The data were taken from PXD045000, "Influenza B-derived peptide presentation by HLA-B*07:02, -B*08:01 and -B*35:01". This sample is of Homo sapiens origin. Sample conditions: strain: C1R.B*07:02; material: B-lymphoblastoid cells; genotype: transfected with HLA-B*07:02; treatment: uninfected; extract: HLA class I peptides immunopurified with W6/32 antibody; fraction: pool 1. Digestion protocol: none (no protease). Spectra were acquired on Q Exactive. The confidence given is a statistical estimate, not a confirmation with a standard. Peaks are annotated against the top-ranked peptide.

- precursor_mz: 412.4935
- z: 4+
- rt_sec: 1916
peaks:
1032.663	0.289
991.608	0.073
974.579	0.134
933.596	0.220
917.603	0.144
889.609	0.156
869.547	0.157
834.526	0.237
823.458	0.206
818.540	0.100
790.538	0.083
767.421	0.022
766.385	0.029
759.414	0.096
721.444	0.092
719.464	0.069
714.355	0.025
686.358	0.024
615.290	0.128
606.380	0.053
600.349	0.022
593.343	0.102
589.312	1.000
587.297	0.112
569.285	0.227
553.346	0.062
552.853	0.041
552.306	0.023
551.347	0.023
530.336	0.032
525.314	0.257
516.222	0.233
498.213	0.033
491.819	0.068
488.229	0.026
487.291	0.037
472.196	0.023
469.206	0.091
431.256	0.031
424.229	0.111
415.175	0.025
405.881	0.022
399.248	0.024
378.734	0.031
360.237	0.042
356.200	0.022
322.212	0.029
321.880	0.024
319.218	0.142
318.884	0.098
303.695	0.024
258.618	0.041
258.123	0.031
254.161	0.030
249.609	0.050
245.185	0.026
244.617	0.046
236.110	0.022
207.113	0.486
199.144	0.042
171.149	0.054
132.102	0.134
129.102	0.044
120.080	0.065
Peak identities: 593.34 -> y5; 721.44 -> y6; 834.53 -> y7; 933.60 -> y8; 1032.66 -> y9; 415.18 -> b3; 516.22 -> b4; 615.29 -> b5; 714.36 -> b6; 498.21 -> b4-H2O; 249.61 -> b4-H2O^2; 488.23 -> a4; 587.30 -> a5; 686.36 -> a6
Proposed sequence: [Gln->pyro-Glu]-QRM[Oxidation]TVVVLKARHLP
Estimated confidence: 0.99
Mods: cyclisation to pyroglutamate on the N-terminus and oxidation on M3 | Elemental formula: C73H127N23O18S | Theoretical neutral mass: 1645.9450 Da | Precursor mass error: -0.1 ppm | Share of listed intensity explained: 25% | Cleavages seen: 7 of 13 | Protein: Synaptotagmin-11 (SYT11, Q9BT88) | Location: 306-319 | Species: Homo sapiens | Measured neutral mass: 1645.945 Da